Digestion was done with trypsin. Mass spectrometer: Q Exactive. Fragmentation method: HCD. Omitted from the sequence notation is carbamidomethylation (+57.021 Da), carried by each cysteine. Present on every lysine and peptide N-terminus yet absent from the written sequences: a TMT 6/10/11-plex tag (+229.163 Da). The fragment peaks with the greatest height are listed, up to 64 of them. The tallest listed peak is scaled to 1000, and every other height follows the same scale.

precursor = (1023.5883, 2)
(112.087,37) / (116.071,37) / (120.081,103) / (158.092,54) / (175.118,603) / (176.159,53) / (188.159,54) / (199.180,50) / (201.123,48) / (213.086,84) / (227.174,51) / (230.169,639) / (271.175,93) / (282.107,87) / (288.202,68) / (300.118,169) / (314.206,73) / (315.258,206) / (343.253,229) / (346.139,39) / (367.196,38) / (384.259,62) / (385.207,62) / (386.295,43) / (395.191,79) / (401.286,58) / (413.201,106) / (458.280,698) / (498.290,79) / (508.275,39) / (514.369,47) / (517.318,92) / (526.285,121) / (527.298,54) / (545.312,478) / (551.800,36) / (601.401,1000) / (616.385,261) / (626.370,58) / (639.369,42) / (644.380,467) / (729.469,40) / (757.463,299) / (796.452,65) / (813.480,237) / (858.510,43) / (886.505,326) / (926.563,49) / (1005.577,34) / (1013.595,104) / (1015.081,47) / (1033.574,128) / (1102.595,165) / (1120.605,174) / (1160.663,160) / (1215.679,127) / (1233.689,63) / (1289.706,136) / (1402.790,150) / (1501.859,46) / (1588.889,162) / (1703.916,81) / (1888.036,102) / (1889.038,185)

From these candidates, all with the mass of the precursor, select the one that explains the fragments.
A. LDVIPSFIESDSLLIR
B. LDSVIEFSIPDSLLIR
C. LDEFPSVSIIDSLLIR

Final answer: B, LDSVIEFSIPDSLLIR. Matched b and y ion counts: 9 for A, 23 for B and 9 for C.

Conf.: 99%
Peak annotations: [(175.118, "y1"), (288.202, "y2"), (401.286, "y3"), (514.369, "y4"), (601.401, "y5"), (813.480, "y7"), (926.563, "y8"), (1013.595, "y9"), (1160.663, "y10"), (1289.706, "y11"), (1402.790, "y12"), (1501.859, "y13"), (1588.889, "y14"), (1703.916, "y15"), (343.253, "b1"), (458.280, "b2"), (545.312, "b3"), (644.380, "b4"), (757.463, "b5"), (886.505, "b6"), (1033.574, "b7"), (1120.605, "b8"), (1233.689, "b9"), (158.092, "y1-NH3"), (271.175, "y2-NH3"), (384.259, "y3-NH3"), (796.452, "y7-NH3"), (527.298, "b3-H2O"), (626.370, "b4-H2O"), (1102.595, "b8-H2O"), (1215.679, "b9-H2O"), (315.258, "a1"), (517.318, "a3"), (616.385, "a4"), (729.469, "a5"), (858.510, "a6"), (1005.577, "a7"), (1015.081, "parent-NH3++"), (199.180, "int(LL-CO)"), (201.123, "int(SI)"), (213.086, "int(PD)"), (227.174, "int(LL)"), (282.107, "int(PDS-H2O)"), (300.118, "int(PDS)"), (314.206, "int(SLL)"), (413.201, "int(SIPD)"), (526.285, "int(PDSLL)"), (639.369, "int(PDSLLI)"), (112.087, "imm(R-NH3)"), (120.081, "imm(F)"), (230.169, "intact tag")]